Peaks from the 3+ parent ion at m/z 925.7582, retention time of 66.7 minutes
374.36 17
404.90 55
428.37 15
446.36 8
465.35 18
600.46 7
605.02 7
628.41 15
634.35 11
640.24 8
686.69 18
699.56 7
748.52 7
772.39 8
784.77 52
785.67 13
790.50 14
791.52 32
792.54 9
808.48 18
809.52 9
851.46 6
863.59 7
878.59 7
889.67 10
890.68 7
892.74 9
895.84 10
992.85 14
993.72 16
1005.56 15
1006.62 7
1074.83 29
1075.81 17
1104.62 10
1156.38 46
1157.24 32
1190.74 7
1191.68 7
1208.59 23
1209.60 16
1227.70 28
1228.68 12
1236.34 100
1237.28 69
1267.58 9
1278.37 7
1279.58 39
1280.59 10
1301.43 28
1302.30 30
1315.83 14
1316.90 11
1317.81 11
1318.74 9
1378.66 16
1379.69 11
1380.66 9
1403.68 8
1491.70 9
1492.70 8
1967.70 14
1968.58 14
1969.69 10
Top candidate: [+304.2054]-C[+57.0215]YYSNTDAVIYVVDSC[+57.0215]DRDR - high
PTMs: an iTRAQ 8-plex tag on the N-terminus, carbamidomethylation on C1 and carbamidomethylation on C16; Explained intensity: 50%; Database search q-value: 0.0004; Neutral mass: 2774.253 Da; Residues the ladder does not order: T6-D7, Y11-D14, S15-D17, R18-D19
Fragment assignments: 404.90 -> y6^2, 428.37 -> y3-18, 446.36 -> y3, 465.35 -> b1, 600.46 -> a2, 605.02 -> b7^2, 628.41 -> b2, 699.56 -> y11^2, 784.77 -> y13^2, 790.50 -> y6-18, 791.52 -> b3, 792.54 -> b3 M+1, 808.48 -> y6, 809.52 -> y6 M+1, 878.59 -> b4, 892.74 -> y15^2, 1005.56 -> y8-17, 1006.62 -> y8-17 M+1, 1074.83 -> y18^2, 1104.62 -> y9-17, 1156.38 -> y19^2, 1190.74 -> b7-18, 1208.59 -> b7, 1209.60 -> b7 M+1, 1267.58 -> y10-17, 1279.58 -> b8, 1280.59 -> b8 M+1, 1301.43 -> b19^2, 1378.66 -> b9, 1379.69 -> b9 M+1, 1491.70 -> b10, 1492.70 -> b10 M+1

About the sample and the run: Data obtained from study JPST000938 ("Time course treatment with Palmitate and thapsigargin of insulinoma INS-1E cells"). Organism(s): Rattus rattus. The enzyme used for digestion was trypsin. Measured on LTQ Orbitrap Velos (CID). Low-resolution MS/MS; allow 0.5 m/z on fragment masses.